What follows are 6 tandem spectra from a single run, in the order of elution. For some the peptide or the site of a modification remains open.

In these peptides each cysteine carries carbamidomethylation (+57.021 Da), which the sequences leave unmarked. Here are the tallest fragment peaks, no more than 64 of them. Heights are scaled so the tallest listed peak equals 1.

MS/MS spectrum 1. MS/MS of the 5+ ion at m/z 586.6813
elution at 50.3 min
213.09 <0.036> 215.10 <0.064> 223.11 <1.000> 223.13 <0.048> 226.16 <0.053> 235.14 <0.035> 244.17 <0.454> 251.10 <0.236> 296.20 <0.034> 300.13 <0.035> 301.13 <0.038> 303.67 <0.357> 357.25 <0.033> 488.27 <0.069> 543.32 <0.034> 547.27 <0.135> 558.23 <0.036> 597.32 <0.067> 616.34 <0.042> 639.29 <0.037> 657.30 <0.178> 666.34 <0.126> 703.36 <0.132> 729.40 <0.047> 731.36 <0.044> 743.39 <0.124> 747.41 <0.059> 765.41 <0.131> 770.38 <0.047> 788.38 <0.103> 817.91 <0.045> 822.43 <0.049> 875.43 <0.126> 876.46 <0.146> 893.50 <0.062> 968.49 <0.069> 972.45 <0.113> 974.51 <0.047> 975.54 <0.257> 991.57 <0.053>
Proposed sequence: SYDLVEPHSNKFVFAM(ox)GM(ox)TQSHFPK - 0.60
Observed mass: 2928.370 Da
Peaks accounted for:
213.09 <0.036>(unassigned) 215.10 <0.064>(unassigned) 223.11 <1.000>(a2) 223.13 <0.048>(unassigned) 226.16 <0.053>(y2-H2O) 235.14 <0.035>(unassigned) 244.17 <0.454>(y2) 251.10 <0.236>(b2) 296.20 <0.034>(unassigned) 300.13 <0.035>(unassigned) 301.13 <0.038>(unassigned) 303.67 <0.357>(unassigned) 357.25 <0.033>(unassigned) 488.27 <0.069>(unassigned) 543.32 <0.034>(unassigned) 547.27 <0.135>(unassigned) 558.23 <0.036>(unassigned) 597.32 <0.067>(y5-H2O) 616.34 <0.042>(unassigned) 639.29 <0.037>(unassigned) 657.30 <0.178>(unassigned) 666.34 <0.126>(unassigned) 703.36 <0.132>(unassigned) 729.40 <0.047>(unassigned) 731.36 <0.044>(unassigned) 743.39 <0.124>(y6) 747.41 <0.059>(unassigned) 765.41 <0.131>(unassigned) 770.38 <0.047>(unassigned) 788.38 <0.103>(unassigned) 817.91 <0.045>(unassigned) 822.43 <0.049>(unassigned) 875.43 <0.126>(unassigned) 876.46 <0.146>(unassigned) 893.50 <0.062>(unassigned) 968.49 <0.069>(unassigned) 972.45 <0.113>(unassigned) 974.51 <0.047>(unassigned) 975.54 <0.257>(unassigned) 991.57 <0.053>(unassigned)
Probably mixed in: EHGYAVLNSGDDLNVR, charge 3, m/z 586.95; its peaks: b5 558.23, y5 616.34, b6 657.30, y6 731.36, b7 770.38

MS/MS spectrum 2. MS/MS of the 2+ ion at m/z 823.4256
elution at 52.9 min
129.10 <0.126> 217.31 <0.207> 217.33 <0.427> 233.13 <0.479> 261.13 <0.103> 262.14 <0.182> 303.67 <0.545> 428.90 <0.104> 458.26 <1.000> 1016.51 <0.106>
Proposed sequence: M(ox)IQQLEQSTLPVDK - 0.90
Mass error: -1.6 ppm
Cleavages seen: 4 of 13
Taxon: Streptococcus mutans
Observed mass: 1644.837 Da
Order taken from the database: M1-I2, Q3-L5, E6-L10, P11-V12, D13-K14
Peaks accounted for:
129.10 <0.126>(y1-H2O) 217.31 <0.207>(unassigned) 217.33 <0.427>(unassigned) 233.13 <0.479>(a2) 261.13 <0.103>(b2) 262.14 <0.182>(y2) 303.67 <0.545>(unassigned) 428.90 <0.104>(unassigned) 458.26 <1.000>(y4) 1016.51 <0.106>(y9)

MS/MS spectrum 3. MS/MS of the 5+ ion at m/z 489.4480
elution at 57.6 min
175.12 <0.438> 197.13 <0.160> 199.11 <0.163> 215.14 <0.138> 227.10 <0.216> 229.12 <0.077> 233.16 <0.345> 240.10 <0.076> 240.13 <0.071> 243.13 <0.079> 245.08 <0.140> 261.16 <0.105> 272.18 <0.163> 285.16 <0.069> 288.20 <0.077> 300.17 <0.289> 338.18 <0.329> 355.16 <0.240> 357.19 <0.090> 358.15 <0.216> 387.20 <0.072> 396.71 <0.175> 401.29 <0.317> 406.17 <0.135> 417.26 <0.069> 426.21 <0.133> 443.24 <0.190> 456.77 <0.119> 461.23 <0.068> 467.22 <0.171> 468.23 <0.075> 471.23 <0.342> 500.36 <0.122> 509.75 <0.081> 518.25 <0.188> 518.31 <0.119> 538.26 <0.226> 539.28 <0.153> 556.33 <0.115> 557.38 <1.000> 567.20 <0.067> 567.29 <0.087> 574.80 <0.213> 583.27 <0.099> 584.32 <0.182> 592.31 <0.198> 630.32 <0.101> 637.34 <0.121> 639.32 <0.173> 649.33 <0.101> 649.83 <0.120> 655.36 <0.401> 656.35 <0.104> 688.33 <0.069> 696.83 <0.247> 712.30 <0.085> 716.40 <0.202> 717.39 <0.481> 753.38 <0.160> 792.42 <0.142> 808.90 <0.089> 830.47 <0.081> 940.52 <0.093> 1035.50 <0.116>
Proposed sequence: IWGNIPEQLDEINEHHTNKR - 0.99
Mass error: -0.2 ppm
Cleavages seen: 14 of 19
Taxon: Streptococcus mutans
Observed mass: 2442.204 Da
Order taken from the database: I1-W2, P6-Q8, H16-T17, N18-K19
Peaks accounted for:
175.12 <0.438>(y1) 197.13 <0.160>(unassigned) 199.11 <0.163>(unassigned) 215.14 <0.138>(unassigned) 227.10 <0.216>(unassigned) 229.12 <0.077>(unassigned) 233.16 <0.345>(unassigned) 240.10 <0.076>(unassigned) 240.13 <0.071>(unassigned) 243.13 <0.079>(unassigned) 245.08 <0.140>(unassigned) 261.16 <0.105>(unassigned) 272.18 <0.163>(a2) 285.16 <0.069>(int(GNI)) 288.20 <0.077>(unassigned) 300.17 <0.289>(b2) 338.18 <0.329>(unassigned) 355.16 <0.240>(int(PEQ)) 357.19 <0.090>(b3) 358.15 <0.216>(int(WGN)) 387.20 <0.072>(unassigned) 396.71 <0.175>(y6²⁺) 401.29 <0.317>(unassigned) 406.17 <0.135>(unassigned) 417.26 <0.069>(y3) 426.21 <0.133>(unassigned) 443.24 <0.190>(a4) 456.77 <0.119>(unassigned) 461.23 <0.068>(y7²⁺) 467.22 <0.171>(unassigned) 468.23 <0.075>(unassigned) 471.23 <0.342>(b4) 500.36 <0.122>(unassigned) 509.75 <0.081>(y8-NH3²⁺) 518.25 <0.188>(y8²⁺) 518.31 <0.119>(unassigned) 538.26 <0.226>(unassigned) 539.28 <0.153>(unassigned) 556.33 <0.115>(a5) 557.38 <1.000>(unassigned) 567.20 <0.067>(unassigned) 567.29 <0.087>(b5-NH3) 574.80 <0.213>(y9²⁺) 583.27 <0.099>(int(PEQLD)) 584.32 <0.182>(b5) 592.31 <0.198>(unassigned) 630.32 <0.101>(y10-H2O²⁺) 637.34 <0.121>(unassigned) 639.32 <0.173>(y10²⁺) 649.33 <0.101>(unassigned) 649.83 <0.120>(unassigned) 655.36 <0.401>(y5) 656.35 <0.104>(unassigned) 688.33 <0.069>(unassigned) 696.83 <0.247>(y11²⁺) 712.30 <0.085>(unassigned) 716.40 <0.202>(unassigned) 717.39 <0.481>(unassigned) 753.38 <0.160>(y12²⁺) 792.42 <0.142>(y6) 808.90 <0.089>(y13-NH3²⁺) 830.47 <0.081>(unassigned) 940.52 <0.093>(unassigned) 1035.50 <0.116>(y8)

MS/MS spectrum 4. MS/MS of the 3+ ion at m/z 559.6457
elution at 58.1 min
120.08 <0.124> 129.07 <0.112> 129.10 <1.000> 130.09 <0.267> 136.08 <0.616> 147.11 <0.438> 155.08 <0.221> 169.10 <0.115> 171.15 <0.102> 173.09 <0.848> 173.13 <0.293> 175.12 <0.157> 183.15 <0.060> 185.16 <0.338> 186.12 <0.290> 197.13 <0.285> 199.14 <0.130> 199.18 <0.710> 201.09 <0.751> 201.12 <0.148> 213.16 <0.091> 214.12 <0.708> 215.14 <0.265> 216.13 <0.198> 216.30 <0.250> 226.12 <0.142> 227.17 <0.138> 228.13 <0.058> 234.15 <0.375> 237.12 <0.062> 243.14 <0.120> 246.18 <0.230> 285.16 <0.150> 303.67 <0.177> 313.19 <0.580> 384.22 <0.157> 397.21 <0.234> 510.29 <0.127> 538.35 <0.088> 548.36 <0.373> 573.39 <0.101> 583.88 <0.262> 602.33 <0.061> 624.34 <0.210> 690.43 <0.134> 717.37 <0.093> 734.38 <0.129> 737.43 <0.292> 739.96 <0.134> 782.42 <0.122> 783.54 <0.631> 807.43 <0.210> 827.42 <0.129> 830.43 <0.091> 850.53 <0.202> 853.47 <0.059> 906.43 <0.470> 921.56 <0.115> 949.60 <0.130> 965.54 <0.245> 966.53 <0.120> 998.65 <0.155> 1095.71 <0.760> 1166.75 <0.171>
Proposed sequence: IIENNKDILNLYSK - 0.99
Mass error: +0.5 ppm
Cleavages seen: 10 of 13
Taxon: Streptococcus mutans
Observed mass: 1675.915 Da
Order taken from the database: E3-K6
Peaks accounted for:
120.08 <0.124>(unassigned) 129.07 <0.112>(unassigned) 129.10 <1.000>(y1-H2O) 130.09 <0.267>(y1-NH3) 136.08 <0.616>(Imm-Y) 147.11 <0.438>(y1) 155.08 <0.221>(unassigned) 169.10 <0.115>(unassigned) 171.15 <0.102>(unassigned) 173.09 <0.848>(unassigned) 173.13 <0.293>(unassigned) 175.12 <0.157>(unassigned) 183.15 <0.060>(unassigned) 185.16 <0.338>(unassigned) 186.12 <0.290>(unassigned) 197.13 <0.285>(unassigned) 199.14 <0.130>(unassigned) 199.18 <0.710>(a2) 201.09 <0.751>(unassigned) 201.12 <0.148>(unassigned) 213.16 <0.091>(unassigned) 214.12 <0.708>(unassigned) 215.14 <0.265>(unassigned) 216.13 <0.198>(y2-H2O) 216.30 <0.250>(unassigned) 226.12 <0.142>(unassigned) 227.17 <0.138>(b2) 228.13 <0.058>(unassigned) 234.15 <0.375>(y2) 237.12 <0.062>(unassigned) 243.14 <0.120>(unassigned) 246.18 <0.230>(unassigned) 285.16 <0.150>(unassigned) 303.67 <0.177>(y5-H2O²⁺) 313.19 <0.580>(unassigned) 384.22 <0.157>(unassigned) 397.21 <0.234>(y3) 510.29 <0.127>(y4) 538.35 <0.088>(unassigned) 548.36 <0.373>(unassigned) 573.39 <0.101>(unassigned) 583.88 <0.262>(unassigned) 602.33 <0.061>(unassigned) 624.34 <0.210>(y5) 690.43 <0.134>(unassigned) 717.37 <0.093>(y12-NH3²⁺) 734.38 <0.129>(unassigned) 737.43 <0.292>(y6) 739.96 <0.134>(unassigned) 782.42 <0.122>(y13²⁺) 783.54 <0.631>(unassigned) 807.43 <0.210>(unassigned) 827.42 <0.129>(b7) 830.43 <0.091>(unassigned) 850.53 <0.202>(unassigned) 853.47 <0.059>(unassigned) 906.43 <0.470>(unassigned) 921.56 <0.115>(unassigned) 949.60 <0.130>(unassigned) 965.54 <0.245>(y8) 966.53 <0.120>(unassigned) 998.65 <0.155>(unassigned) 1095.71 <0.760>(unassigned) 1166.75 <0.171>(unassigned)
Probably mixed in: AEVNVAPSKPITILVK, charge 3, m/z 560.34; its peaks: b2 201.09, y2 246.18, y5 573.39, y7 783.54, y9 998.65, y10 1095.71, y11 1166.75

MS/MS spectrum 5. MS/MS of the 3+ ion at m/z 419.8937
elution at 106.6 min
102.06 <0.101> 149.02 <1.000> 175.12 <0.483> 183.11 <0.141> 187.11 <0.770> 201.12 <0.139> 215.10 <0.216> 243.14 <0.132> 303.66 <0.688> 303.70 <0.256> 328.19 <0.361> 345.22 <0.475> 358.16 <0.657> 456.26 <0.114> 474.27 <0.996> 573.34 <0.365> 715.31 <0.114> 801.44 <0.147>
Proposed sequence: DVLEDIVEVAR - 0.99
Mass error: -1.6 ppm
Cleavages seen: 7 of 10
Taxon: Streptococcus mutans
Observed mass: 1256.659 Da
Order taken from the database: D1-V2, D5-I6, V9-A10
Peaks accounted for:
102.06 <0.101>(Imm-E) 149.02 <1.000>(unassigned) 175.12 <0.483>(y1) 183.11 <0.141>(unassigned) 187.11 <0.770>(a2) 201.12 <0.139>(unassigned) 215.10 <0.216>(b2) 243.14 <0.132>(int(LE)) 303.66 <0.688>(unassigned) 303.70 <0.256>(unassigned) 328.19 <0.361>(b3) 345.22 <0.475>(y3) 358.16 <0.657>(int(LED)) 456.26 <0.114>(y4-H2O) 474.27 <0.996>(y4) 573.34 <0.365>(y5) 715.31 <0.114>(unassigned) 801.44 <0.147>(y7)

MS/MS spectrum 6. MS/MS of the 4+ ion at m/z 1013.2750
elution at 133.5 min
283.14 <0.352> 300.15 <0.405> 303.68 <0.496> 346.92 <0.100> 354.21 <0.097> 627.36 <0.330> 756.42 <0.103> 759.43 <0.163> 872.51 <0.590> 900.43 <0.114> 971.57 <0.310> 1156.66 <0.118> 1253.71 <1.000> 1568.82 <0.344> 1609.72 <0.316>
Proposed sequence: SVTSGESFFITQAVSNASDGKLALAPSMPGQVIALELGEK - 0.60
Observed mass: 4049.071 Da
Peaks accounted for:
283.14 <0.352>(int(PGQ)) 300.15 <0.405>(int(ELG)) 303.68 <0.496>(unassigned) 346.92 <0.100>(unassigned) 354.21 <0.097>(unassigned) 627.36 <0.330>(y12²⁺) 756.42 <0.103>(unassigned) 759.43 <0.163>(y7) 872.51 <0.590>(y8) 900.43 <0.114>(unassigned) 971.57 <0.310>(y9) 1156.66 <0.118>(y11) 1253.71 <1.000>(y12) 1568.82 <0.344>(y15) 1609.72 <0.316>(unassigned)

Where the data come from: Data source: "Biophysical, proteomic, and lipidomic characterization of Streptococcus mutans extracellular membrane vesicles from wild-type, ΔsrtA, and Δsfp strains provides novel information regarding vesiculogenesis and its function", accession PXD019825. Organism(s): Streptococcus mutans serotype C. Streptococcus mutans wild type and deletion mutants of sortase A and the 4'-phosphopantetheinyl transferase Sfp were compared. These runs are the proteomes of cytoplasmic membrane preparations from each strain. The design tests how the gene deletions change the membrane proteome. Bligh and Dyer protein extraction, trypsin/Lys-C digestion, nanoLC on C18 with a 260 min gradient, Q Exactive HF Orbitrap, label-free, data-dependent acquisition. The digesting enzyme was trypsin. Measured on Q Exactive HF.